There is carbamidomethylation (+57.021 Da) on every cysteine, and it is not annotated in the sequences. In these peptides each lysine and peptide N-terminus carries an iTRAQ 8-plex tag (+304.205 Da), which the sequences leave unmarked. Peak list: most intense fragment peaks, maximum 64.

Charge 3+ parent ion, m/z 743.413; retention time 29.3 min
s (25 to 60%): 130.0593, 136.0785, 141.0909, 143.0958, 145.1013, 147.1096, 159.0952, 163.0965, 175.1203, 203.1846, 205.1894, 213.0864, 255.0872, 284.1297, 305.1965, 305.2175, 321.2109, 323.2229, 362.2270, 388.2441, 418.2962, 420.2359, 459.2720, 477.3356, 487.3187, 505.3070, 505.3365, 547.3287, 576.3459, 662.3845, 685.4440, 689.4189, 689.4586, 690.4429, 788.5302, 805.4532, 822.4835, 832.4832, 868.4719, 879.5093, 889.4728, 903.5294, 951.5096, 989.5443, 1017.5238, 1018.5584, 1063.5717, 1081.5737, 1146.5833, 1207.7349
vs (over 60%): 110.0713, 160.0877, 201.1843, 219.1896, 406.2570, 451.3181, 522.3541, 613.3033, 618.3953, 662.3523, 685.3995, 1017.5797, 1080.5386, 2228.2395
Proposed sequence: TVIAVDGGLFEHYAK
Certainty: 99%
Mods: only the fixed ones; Monoisotopic mass: 2227.2462 Da; Matched intensity: 31%; Neutral mass: 2227.217 Da; Stretches of unproven order: I3-A4, L9-F10, H12-Y13
Ions assigned:
522.3541: y(2)
2228.2395: prec
451.3181: y(1)
1017.5797: b(8)
110.0713: imm(H)
406.2570: b(1)
822.4835: y(4)
505.3365: b(2)
487.3187: b(2)-H2O
903.5294: b(6)
477.3356: a(2)
689.4586: b(4)
788.5302: b(5)
1081.5737: y(6)-NH3
951.5096: y(5)
889.4728: b(14)²⁺
136.0785: imm(Y)
805.4532: y(4)-NH3

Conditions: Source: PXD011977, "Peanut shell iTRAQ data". This one is from Arachis hypogaea. The protein sample was treated with trypsin for digestion. The instrument was TripleTOF 5600.